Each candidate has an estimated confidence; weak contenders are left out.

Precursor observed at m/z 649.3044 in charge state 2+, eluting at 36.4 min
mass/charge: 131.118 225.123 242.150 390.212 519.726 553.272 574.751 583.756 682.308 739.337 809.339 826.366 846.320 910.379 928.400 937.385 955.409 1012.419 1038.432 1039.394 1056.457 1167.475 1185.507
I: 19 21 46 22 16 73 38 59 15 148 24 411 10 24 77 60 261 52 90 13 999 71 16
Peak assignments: 390.212 y_3 | 553.272 y_4 | 682.308 y_5 | 739.337 y_6 | 826.366 y_7 | 955.409 y_8 | 1056.457 y_9 | 242.150 b_2 | 809.339 y_7-NH3 | 519.726 y_9-H2O^2 | 583.756 y_10-H2O^2 | 225.123 b_2-NH3
Candidates, best first:
  LQTESGEYSRQ, probability 0.99
Chemical formula: C53H84N16O22; Mass error: -0.3 ppm; Intensity explained: 82%; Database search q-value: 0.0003; Protein: Myosin-1 (Myh1, Q5SX40); Taxon: Mus musculus

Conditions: Source species: Mus musculus. Conditions of this sample: strain: CBB6F1; material: mandible (dentary); genotype: wild type; treatment: post-mortem at 21 °C; time: 24 h post-mortem. For digestion, trypsin was used. For these measurements the instrument was Q Exactive.